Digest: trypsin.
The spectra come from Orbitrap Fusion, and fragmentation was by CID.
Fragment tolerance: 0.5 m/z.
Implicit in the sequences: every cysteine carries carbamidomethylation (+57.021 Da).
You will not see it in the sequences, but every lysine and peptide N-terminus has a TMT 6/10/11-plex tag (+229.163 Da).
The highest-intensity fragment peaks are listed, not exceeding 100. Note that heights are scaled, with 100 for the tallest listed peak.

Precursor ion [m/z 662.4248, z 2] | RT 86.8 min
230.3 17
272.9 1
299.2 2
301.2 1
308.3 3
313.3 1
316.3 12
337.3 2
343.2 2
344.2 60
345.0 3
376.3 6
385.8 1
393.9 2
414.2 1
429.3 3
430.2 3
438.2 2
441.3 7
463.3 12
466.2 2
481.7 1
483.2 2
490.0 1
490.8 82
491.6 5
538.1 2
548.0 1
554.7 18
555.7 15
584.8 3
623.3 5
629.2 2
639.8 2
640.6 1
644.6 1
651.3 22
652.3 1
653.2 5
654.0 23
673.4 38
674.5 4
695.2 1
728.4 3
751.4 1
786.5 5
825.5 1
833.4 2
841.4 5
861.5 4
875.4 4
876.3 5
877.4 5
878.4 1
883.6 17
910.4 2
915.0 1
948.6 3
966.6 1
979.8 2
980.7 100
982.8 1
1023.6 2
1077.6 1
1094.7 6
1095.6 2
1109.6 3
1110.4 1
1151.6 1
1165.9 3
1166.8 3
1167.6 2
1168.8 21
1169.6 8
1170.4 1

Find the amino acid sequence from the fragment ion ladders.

The neutral mass is 1322.835 Da for the 2+ precursor at m/z 662.4248.

Stepping through the y ions from the C-terminus, beginning from water plus a proton (19.018):
y1 376.3: +357.3 = K(+229.16)
y2 463.3: +87.0 = S
y4 673.4: +210.1 = possibly L/I + P
y5 786.5: +113.1 = L/I
y6 883.6: +97.1 = P
y7 980.7: +97.1 = P
From the last y ion to the intact peptide (MH+): 343.1 = N with the terminal +229.16

For the b series, read from the N-terminus and start from a proton (1.007):
b1 344.2: +343.2 = N with the terminal +229.16
b2 441.3: +97.1 = P
b4 651.3: +210.0 = possibly L/I + P
b6 861.5: +210.2 = possibly L/I + P
b7 948.6: +87.1 = S
The whole peptide (MH+ - H2O) lies 357.2 above the last b ion, matching K(+229.16)

These steps get as far as NPPL[gap 210.2]SK, leaving the gaps open. Leu and Ile weigh the same, so both are written L.

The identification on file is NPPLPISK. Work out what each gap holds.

210.2 = PI (calculated 210.137)
Its calculated mass is 1322.833 Da, and the precursor gives 1322.835.

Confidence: high
Fragment matches:
316.3 → a1
337.3 → y4 2+
344.2 → b1
376.3 → y1
393.9 → y5 2+
441.3 → b2
463.3 → y2
490.8 → y7 2+
651.3 → b4
652.3 → b4 iso1
673.4 → y4
674.5 → y4 iso1
786.5 → y5
861.5 → b6
883.6 → y6
948.6 → b7
980.7 → y7